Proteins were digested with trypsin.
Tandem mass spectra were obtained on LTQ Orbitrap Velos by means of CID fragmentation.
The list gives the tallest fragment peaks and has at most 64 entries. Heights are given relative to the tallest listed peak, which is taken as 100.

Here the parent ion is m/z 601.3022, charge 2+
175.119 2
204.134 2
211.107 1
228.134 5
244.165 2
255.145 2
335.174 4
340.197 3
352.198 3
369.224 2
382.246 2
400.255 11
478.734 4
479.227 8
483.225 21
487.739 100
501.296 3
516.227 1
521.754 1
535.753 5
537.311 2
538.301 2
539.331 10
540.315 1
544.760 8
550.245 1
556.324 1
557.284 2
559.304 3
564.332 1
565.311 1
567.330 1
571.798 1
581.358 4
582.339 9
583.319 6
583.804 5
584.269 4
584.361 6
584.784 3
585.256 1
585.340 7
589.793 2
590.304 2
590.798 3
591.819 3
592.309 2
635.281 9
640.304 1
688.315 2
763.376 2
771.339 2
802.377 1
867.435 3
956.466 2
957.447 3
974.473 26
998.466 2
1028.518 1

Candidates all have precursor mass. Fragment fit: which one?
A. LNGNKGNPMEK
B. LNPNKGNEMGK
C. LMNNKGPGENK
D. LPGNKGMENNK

B - LNPNKGNEMGK. Ion types: b and y; matched: 4 for A, 11 for B, 1 for C and 3 for D.

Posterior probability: 0.99
Matched peaks:
m/z 204.134: y2
m/z 211.107: b2-NH3
m/z 228.134: b2
m/z 335.174: y3
m/z 340.197: internal PNK
m/z 478.734: y9-H2O++
m/z 479.227: y9-NH3++
m/z 487.739: y9++
m/z 535.753: y10-H2O++
m/z 539.331: a5
m/z 544.760: y10++
m/z 567.330: b5
m/z 635.281: y6
m/z 640.304: internal PNKGNE
m/z 763.376: y7
m/z 867.435: b8
m/z 956.466: y9-H2O
m/z 957.447: y9-NH3
m/z 974.473: y9
m/z 998.466: b9